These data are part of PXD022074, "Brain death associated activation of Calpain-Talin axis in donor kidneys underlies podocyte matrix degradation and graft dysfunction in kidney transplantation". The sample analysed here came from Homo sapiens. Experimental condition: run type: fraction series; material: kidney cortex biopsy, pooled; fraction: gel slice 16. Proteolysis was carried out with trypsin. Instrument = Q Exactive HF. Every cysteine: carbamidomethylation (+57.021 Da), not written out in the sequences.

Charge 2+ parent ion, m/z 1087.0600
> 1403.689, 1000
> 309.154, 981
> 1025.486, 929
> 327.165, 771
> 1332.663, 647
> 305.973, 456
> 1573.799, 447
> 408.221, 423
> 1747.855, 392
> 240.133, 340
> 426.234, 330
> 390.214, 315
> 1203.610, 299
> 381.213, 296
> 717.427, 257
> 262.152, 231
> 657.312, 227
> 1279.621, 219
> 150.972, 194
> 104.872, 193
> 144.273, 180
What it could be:
* [Delta:H(2)C(2)]-VNSVSSGLAEEDLETLLQSR, 85%
Modified residues: an acetaldehyde adduct on the N-terminus
Calculated mass: 2172.0910 Da
Bonds covered: 11 of 19
Precursor neutral mass: 2172.105 Da
Peaks accounted for: y2 at 262.152; y3 at 390.214; y6 at 717.427; y10 at 1203.610; y11 at 1332.663; y12 at 1403.689; y14 at 1573.799; y16 at 1747.855; b2 at 240.133; b3 at 327.165; b4 at 426.234; b7 at 657.312; b3-H2O at 309.154; b4-H2O at 408.221